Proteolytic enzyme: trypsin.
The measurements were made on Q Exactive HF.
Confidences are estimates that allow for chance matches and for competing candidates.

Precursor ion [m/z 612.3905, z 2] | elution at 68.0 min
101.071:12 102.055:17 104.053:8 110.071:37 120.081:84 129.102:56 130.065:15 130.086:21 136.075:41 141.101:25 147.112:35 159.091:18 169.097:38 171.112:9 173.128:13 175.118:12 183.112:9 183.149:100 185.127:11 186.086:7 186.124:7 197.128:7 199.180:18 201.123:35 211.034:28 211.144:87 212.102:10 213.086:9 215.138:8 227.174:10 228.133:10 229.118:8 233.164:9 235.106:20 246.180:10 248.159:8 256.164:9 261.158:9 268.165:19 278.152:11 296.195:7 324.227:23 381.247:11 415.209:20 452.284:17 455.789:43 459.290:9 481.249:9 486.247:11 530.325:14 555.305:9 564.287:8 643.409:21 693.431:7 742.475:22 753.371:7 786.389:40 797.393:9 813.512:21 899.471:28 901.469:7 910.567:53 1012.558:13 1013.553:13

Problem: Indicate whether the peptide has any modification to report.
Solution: No, none.

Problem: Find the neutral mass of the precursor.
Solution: Take the m/z, subtract 1.00728, multiply what remains by 2, and you get 1222.766 Da.

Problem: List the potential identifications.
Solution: LSIPAVLALQAK
Chance of being right: 0.99
Other possibilities: none close

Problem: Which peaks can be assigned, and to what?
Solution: Q immonium = 101.07, y1-H2O = 129.10, y1-NH3 = 130.09, y1 = 147.11, a2 = 173.13, b2-H2O = 183.11, b2 = 201.12, internal PAV = 268.17, b3-H2O = 296.20, internal IPAV = 381.25, internal PAVLA = 452.28, y9++ = 455.79, y4 = 459.29, y5 = 530.33, y6 = 643.41, y7 = 742.48, y8 = 813.51, y9 = 910.57

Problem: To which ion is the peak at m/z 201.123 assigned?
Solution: Assignment for m/z 201.123: b2, i.e. the first 2 residues (LS), charge 1+.